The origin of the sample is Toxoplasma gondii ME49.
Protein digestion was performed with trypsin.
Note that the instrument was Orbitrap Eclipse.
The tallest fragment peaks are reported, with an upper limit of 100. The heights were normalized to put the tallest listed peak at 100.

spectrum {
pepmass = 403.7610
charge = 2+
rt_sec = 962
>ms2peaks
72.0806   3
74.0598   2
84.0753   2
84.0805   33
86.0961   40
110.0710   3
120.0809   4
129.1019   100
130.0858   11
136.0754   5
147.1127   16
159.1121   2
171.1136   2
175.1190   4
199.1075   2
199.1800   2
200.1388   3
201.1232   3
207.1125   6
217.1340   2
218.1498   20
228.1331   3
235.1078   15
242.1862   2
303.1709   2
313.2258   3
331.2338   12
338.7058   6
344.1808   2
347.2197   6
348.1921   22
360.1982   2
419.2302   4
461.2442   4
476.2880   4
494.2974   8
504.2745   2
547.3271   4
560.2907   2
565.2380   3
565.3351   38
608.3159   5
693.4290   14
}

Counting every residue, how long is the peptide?
7 residues in total.

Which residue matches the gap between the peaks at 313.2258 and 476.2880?
Gap: 163.0622 | Match: tyrosine (Y) | Residue mass: 163.0633

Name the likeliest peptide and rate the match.
LKAYLAK, probability 99%

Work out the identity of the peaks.
imm(K-NH3) = 84.0805; imm(L/I) = 86.0961; y1-H2O = 129.1019; y1-NH3 = 130.0858; imm(Y) = 136.0754; y1 = 147.1127; y2-H2O = 200.1388; y2-NH3 = 201.1232; int AY-CO = 207.1125; y2 = 218.1498; int AY = 235.1078; b2 = 242.1862; b3 = 313.2258; y3 = 331.2338; y6-NH3++ = 338.7058; y6++ = 347.2197; int AYL = 348.1921; int AYLA = 419.2302; b4 = 476.2880; y4 = 494.2974; y5 = 565.3351; y6 = 693.4290

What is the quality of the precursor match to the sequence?
Theoretical m/z 403.7604; mass error +1.6 ppm.

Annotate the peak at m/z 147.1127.
For m/z 147.1127, the assignment is y1: the last residue (K), charge 1+.